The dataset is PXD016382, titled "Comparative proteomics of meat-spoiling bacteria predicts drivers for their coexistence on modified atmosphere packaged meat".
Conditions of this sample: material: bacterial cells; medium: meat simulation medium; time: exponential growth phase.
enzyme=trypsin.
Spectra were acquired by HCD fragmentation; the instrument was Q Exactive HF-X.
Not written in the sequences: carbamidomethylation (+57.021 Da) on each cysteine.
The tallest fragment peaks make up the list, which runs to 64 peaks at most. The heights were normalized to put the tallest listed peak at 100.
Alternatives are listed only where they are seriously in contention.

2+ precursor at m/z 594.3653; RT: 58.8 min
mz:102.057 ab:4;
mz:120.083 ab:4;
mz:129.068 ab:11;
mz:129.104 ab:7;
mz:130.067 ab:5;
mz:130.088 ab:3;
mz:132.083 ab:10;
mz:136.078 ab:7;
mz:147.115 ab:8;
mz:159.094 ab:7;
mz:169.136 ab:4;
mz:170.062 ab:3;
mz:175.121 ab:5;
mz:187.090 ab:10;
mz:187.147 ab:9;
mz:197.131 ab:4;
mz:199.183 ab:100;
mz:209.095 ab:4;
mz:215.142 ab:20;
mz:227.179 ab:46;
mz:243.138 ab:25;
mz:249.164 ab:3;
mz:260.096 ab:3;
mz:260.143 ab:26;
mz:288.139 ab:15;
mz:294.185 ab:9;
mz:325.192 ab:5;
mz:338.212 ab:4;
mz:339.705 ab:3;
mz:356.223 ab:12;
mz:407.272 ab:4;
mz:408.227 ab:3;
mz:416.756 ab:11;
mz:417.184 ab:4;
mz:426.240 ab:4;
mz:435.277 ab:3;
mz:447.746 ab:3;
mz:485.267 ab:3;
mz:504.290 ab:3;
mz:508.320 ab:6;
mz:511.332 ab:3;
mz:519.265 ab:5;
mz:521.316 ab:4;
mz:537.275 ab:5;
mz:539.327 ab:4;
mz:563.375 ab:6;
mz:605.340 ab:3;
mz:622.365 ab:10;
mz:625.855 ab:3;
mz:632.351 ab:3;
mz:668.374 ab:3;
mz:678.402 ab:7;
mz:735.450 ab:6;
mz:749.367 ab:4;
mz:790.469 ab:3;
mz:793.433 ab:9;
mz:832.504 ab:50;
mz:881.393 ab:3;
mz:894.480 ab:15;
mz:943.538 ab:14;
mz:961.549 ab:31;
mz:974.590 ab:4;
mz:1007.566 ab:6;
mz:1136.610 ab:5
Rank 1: LIEPLNTLFK (0.99)
Modified residues: none | Share of listed intensity explained: 64% | Bond coverage: 8 of 9 | Measured neutral mass: 1186.716 Da | Order taken from the database: none
Identified fragments:
102.057: immonium E
120.083: immonium F
129.104: y1-18
130.088: y1-17
147.115: y1
187.147: TL-28 internal
197.131: TL-18 internal
199.183: a2
215.142: TL internal
227.179: b2
243.138: IE internal
294.185: y2
325.192: PLN internal
338.212: b3-18
356.223: b3
407.272: y3
416.756: y7^2
426.240: PLNT internal
508.320: y4
539.327: PLNTL internal
605.340: y5-17
622.365: y5
735.450: y6
832.504: y7
943.538: y8-18
961.549: y8